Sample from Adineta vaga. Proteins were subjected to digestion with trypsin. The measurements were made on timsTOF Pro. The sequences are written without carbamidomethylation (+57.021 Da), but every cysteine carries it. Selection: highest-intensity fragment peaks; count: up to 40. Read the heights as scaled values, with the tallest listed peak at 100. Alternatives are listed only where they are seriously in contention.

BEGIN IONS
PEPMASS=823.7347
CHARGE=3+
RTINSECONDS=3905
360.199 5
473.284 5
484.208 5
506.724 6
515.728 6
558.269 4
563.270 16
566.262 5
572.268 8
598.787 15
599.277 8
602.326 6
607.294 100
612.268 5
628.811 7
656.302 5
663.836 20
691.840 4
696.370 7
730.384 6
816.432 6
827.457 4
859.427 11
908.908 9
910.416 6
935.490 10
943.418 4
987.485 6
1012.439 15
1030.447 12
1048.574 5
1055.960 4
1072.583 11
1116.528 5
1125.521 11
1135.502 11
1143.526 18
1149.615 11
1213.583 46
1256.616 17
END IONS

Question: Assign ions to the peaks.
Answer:
360.20	y3
473.28	y4
602.33	y5
730.38	y6
859.43	y7
987.49	y8
1116.53	y9
1213.58	y10
607.29	y10^2+
663.84	y11^2+
656.30	b5
943.42	b8
1030.45	b9
515.73	b9^2+
1143.53	b10
572.27	b10^2+
1256.62	b11
628.81	b11^2+
598.79	y10-NH3^2+
1012.44	b9-H2O
506.72	b9-H2O^2+
1125.52	b10-H2O
563.27	b10-H2O^2+
484.21	int. PEQE

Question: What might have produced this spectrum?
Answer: EHIEFATDSLLPEQEQEINAR
Chance of being right: 99%
Lower-ranked matches: none found

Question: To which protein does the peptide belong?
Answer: C2H2-type domain-containing protein (JYZ213_LOCUS31405, A0A815C9G9, Adineta steineri), residues 435 to 455 (other genes whose proteins hold it: 5).

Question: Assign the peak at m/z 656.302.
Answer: Peak m/z 656.302 -> b5: the first 5 residues (EHIEF), charge 1+.

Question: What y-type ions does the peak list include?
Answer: y3, y4, y5, y6, y7, y8, y9, y10 and y11.

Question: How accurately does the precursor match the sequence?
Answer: From the calculated m/z, 823.7346, an error of +0.1 ppm follows.